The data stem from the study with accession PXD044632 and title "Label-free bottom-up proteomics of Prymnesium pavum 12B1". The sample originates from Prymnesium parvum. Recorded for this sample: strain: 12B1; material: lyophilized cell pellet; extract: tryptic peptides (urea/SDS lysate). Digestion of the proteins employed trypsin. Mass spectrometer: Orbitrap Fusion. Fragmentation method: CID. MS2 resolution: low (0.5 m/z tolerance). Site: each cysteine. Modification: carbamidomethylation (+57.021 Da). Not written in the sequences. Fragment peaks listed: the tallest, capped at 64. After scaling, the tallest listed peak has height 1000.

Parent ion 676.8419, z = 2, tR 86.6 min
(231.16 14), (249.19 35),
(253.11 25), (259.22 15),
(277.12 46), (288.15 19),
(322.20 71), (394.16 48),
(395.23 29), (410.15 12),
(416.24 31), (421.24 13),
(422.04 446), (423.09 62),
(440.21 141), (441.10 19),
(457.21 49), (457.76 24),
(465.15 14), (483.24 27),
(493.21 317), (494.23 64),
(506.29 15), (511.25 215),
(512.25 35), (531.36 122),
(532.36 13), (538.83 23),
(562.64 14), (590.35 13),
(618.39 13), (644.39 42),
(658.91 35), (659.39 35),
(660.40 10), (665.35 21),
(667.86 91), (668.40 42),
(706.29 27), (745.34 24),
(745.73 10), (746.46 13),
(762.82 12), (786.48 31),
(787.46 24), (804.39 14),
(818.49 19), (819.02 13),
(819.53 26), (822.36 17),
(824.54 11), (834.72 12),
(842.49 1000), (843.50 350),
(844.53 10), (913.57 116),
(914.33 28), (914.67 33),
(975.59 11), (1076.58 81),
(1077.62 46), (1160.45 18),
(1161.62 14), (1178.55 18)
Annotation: 249.19 a2, 277.12 b2, 416.24 y3, 422.04 y7++, 440.21 b3, 441.10 b3 13C, 457.21 y8++, 483.24 a4, 493.21 b4-H2O, 511.25 b4, 512.25 b4 13C, 531.36 y4, 532.36 y4 13C, 538.83 y9++, 644.39 y5, 667.86 precursor-H2O++, 745.34 y6, 842.49 y7, 843.50 y7 13C, 913.57 y8, 1076.58 y9, 1077.62 y9 13C, 1178.55 b10
Putative peptide: EFYAPTLDQIR
Probability: 99%
Chemical formula: C62H93N15O19 | Calculated mass: 1351.6772 Da | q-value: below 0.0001 | Protein: Serine/threonine-protein phosphatase (AB1Y20_007854, A0AB34IUW8) | Protein's organism: Prymnesium parvum